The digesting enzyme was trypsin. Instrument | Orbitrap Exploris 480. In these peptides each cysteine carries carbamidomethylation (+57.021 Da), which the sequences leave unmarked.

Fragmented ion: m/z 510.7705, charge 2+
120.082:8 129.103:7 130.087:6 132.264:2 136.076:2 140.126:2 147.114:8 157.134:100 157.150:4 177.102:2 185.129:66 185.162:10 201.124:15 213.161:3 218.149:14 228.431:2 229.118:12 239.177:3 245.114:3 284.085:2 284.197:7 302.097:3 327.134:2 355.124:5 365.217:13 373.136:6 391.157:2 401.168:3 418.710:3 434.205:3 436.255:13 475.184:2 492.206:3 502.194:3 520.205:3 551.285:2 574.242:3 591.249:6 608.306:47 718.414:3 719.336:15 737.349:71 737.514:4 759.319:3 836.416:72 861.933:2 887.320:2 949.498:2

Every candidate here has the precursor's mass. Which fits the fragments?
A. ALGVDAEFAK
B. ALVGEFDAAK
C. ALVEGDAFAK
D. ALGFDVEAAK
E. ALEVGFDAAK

C

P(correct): 99%
Explained peaks:
157.134	a2
836.416	y8
737.349	y7
185.129	b2
608.306	y6
719.336	y7-H2O
201.124	y2-NH3
218.149	y2
436.255	y4
365.217	y3
229.118	int VE
147.114	y1
120.082	F immonium
129.103	y1-H2O
284.197	b3
373.136	int EGDA
130.087	y1-NH3
418.710	y8 2+
213.161	int LV
401.168	int VEGD
302.097	int EGD
284.085	int EGD-H2O
551.285	y5
949.498	y9